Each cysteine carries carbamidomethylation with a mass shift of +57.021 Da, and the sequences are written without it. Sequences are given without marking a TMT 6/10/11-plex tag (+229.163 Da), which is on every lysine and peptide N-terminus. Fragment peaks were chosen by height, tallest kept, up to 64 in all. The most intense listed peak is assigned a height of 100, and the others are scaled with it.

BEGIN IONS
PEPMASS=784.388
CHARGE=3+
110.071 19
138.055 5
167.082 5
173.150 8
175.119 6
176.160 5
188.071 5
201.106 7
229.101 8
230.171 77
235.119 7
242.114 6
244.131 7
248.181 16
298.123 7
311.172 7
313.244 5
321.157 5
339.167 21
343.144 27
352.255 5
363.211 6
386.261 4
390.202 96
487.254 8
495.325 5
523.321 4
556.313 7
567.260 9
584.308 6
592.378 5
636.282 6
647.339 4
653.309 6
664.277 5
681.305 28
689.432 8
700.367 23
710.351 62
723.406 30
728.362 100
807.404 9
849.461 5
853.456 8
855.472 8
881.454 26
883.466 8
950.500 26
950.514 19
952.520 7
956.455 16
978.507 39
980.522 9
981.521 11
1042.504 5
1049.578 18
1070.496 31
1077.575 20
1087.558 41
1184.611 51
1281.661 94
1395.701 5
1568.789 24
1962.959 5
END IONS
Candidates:
* CPPGSPMNPPHKCEVW (0.99)
Molecular formula: C98[13C]8H161N25[15N]2O27S3; Bond coverage: 9 of 15; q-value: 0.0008; Source protein: Endothelin-converting enzyme 1 (ECE1, P42892); Position in protein: 755-770; Observed mass: 2350.142 Da; Order taken from the database: G4-S5, P6-M7, K12-W16
Assigned peaks:
110.07 → H immonium
201.11 → PM-CO internal
229.10 → PM internal
230.17 → intact tag
235.12 → PH internal
242.11 → PGS internal
339.17 → PPGS internal
343.14 → PMN internal
390.20 → b1
487.25 → b2
495.33 → HK internal
556.31 → a3
567.26 → PPGSPM internal
584.31 → b3
592.38 → PHK internal
647.34 → KCE internal
689.43 → PPHK internal
700.37 → a5
710.35 → b5-H2O
728.36 → b5
807.40 → b6-H2O
849.46 → PPHKC internal
881.45 → PHKCE internal
950.50 → y5
956.46 → b7
978.51 → PPHKCE internal
980.52 → PHKCEV internal
981.52 → PHKCEV internal isotope
1042.50 → a8
1070.50 → b8
1087.56 → y6
1184.61 → y7
1281.66 → y8
1395.70 → y9

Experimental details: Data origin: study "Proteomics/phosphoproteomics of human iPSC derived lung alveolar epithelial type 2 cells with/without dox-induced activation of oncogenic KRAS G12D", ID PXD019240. Source species: Homo sapiens. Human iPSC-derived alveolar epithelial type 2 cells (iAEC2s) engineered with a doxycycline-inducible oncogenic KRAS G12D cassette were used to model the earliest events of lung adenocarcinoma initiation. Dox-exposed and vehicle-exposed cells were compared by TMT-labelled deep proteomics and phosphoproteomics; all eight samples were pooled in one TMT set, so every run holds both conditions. Sample details: strain: iPSC line with NKX2-1 GFP and SFTPC tdTomato reporters; material: iPSC-derived alveolar epithelial type 2 cells; genotype: doxycycline-inducible KRAS G12D in AAVS1; extract: whole proteome; tmt mix: doxycycline vs vehicle. Digestion of the proteins employed trypsin. Source instrument: Q Exactive HF-X. Where isotope peaks gave a fragment's charge, it was converted to its singly charged m/z.